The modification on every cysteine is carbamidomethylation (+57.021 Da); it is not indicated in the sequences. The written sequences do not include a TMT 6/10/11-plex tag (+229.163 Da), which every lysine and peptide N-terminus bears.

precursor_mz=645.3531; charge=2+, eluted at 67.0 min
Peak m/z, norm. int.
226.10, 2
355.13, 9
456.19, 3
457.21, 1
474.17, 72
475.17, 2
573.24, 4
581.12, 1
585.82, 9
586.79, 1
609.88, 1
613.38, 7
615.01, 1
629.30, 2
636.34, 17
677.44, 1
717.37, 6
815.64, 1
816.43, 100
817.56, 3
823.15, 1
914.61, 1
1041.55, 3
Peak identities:
474.17 → y4
573.24 → y5
717.37 → b4
816.43 → b5
1041.55 → b7
456.19 → y4-H2O
636.34 → precursor-H2O^2
475.17 → y4 M+1
817.56 → b5 M+1
Hits:
1. LM(+15.99)QVVPQET - 90%
Modifications: oxidation on M2 | Chemical formula: C53[13C]4H97N12[15N]O18S | Calculated mass: 1288.6900 Da | Error: +1.3 ppm | Intensity explained: 84% | Cleavages seen: 3 of 8 | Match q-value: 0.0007 | Protein's organism: Homo sapiens | Observed mass: 1288.692 Da

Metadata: Biological source: Homo sapiens. Sample conditions: run type: fraction series; strain: Jurkat; material: cells; health: T-cell acute lymphoblastic leukemia cell line; time: 4 hours; tmt channels: vehicle (DMSO) x3, ALV1 1 µM, ALV2 1 µM; fraction: 4. The sample was digested using trypsin. The spectra come from Orbitrap Fusion Lumos, and fragmentation was by CID. Low-resolution MS/MS; allow 0.5 m/z on fragment masses.